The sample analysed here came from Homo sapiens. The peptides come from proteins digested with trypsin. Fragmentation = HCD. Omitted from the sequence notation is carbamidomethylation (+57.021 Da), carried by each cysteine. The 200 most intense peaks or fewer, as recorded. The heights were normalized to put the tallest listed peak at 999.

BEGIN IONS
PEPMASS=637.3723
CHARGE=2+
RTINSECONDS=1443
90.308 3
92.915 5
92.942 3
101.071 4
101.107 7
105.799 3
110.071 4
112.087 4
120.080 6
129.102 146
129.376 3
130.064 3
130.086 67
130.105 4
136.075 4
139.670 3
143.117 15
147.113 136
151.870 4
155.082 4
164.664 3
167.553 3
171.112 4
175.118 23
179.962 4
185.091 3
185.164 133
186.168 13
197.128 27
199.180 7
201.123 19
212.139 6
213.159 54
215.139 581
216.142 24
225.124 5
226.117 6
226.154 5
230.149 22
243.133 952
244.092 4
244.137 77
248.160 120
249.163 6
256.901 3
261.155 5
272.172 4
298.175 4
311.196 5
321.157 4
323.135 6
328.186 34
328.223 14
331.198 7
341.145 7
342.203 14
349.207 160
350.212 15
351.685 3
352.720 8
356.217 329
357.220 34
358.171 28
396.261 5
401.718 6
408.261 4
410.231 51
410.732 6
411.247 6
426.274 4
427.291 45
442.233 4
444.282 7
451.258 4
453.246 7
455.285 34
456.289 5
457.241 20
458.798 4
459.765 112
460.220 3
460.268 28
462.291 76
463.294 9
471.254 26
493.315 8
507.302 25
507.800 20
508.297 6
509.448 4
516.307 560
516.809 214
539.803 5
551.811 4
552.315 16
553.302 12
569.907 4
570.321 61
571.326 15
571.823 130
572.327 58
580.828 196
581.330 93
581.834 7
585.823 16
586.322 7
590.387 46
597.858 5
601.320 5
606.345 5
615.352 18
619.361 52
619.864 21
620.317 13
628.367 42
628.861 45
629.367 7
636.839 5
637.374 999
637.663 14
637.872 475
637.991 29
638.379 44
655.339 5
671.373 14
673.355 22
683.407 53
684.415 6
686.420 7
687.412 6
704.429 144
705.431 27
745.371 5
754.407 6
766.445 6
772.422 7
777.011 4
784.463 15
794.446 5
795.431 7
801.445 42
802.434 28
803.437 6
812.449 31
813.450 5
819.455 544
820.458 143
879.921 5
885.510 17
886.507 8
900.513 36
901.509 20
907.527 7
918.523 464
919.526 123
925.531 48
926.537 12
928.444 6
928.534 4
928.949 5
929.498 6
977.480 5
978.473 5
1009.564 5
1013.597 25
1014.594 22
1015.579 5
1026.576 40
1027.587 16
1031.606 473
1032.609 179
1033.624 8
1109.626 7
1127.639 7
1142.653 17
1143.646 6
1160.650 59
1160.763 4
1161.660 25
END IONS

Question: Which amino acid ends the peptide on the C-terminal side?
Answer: That is lysine (K).

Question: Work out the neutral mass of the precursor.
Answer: 1272.730 Da, which is the difference m/z − 1.00728 multiplied by 2.

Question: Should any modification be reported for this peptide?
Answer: No reportable modification.

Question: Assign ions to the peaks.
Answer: [(147.11, "y1 +K"), (248.16, "y2 +T"), (349.21, "y3 +T"), (462.29, "y4 +I"), (590.39, "y5 +K"), (704.43, "y6 +N"), (352.72, "y6^2+"), (819.46, "y7 +D"), (410.23, "y7^2+"), (918.52, "y8 +V"), (459.77, "y8^2+"), (1031.61, "y9 +L"), (516.31, "y9^2+"), (1160.65, "y10 +E"), (580.83, "y10^2+"), (243.13, "b2 +LE"), (356.22, "b3 +L"), (455.29, "b4 +V"), (812.45, "b7 +DNK"), (925.53, "b8 +I"), (1026.58, "b9 +T"), (129.10, "y1-H2O"), (130.09, "y1-NH3"), (230.15, "y2-H2O"), (331.20, "y3-H2O"), (444.28, "y4-H2O"), (686.42, "y6-H2O"), (801.45, "y7-H2O"), (802.43, "y7-NH3"), (401.72, "y7-NH3^2+"), (900.51, "y8-H2O"), (1013.60, "y9-H2O"), (507.30, "y9-H2O^2+"), (571.82, "y10-H2O^2+"), (225.12, "b2-H2O"), (794.45, "b7-H2O"), (907.53, "b8-H2O"), (1109.63, "b10-H2O"), (215.14, "a2"), (328.22, "a3"), (427.29, "a4"), (628.37, "parent-H2O^2+"), (628.86, "parent-NH3^2+"), (637.37, "parent^2+"), (185.16, "internal-LV-CO"), (213.16, "internal-LV"), (328.19, "internal-LVD"), (342.20, "internal-ELV"), (358.17, "internal-DNK"), (457.24, "internal-VDNK"), (471.25, "internal-DNKI"), (101.11, "immonium K"), (186.17, "internal-LV-CO isotope"), (216.14, "a2 isotope"), (244.14, "b2 isotope"), (249.16, "y2 isotope"), (350.21, "y3 isotope"), (357.22, "b3 isotope"), (410.73, "y7^2+ isotope"), (456.29, "b4 isotope"), (460.27, "y8^2+ isotope"), (463.29, "y4 isotope"), (507.80, "y9-H2O^2+ isotope"), (508.30, "y9-H2O^2+ 2nd isotope"), (516.81, "y9^2+ isotope"), (572.33, "y10-H2O^2+ isotope"), (581.33, "y10^2+ isotope"), (581.83, "y10^2+ 2nd isotope"), (629.37, "parent-NH3^2+ isotope"), (637.87, "parent^2+ isotope"), (638.38, "parent^2+ 2nd isotope"), (705.43, "y6 isotope"), (803.44, "y7-NH3 isotope"), (813.45, "b7 isotope"), (820.46, "y7 isotope"), (901.51, "y8-H2O isotope"), (919.53, "y8 isotope"), (926.54, "b8 isotope"), (1014.59, "y9-H2O isotope"), (1027.59, "b9 isotope"), (1032.61, "y9 isotope"), (1161.66, "y10 isotope")]

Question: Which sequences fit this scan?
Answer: LELVDNKITTK (confidence 99%)

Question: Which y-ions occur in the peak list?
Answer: y1, y2, y3, y4, y5, y6, y7, y8, y9 and y10.

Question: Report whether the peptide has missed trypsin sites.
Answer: 1 skipped, after K7.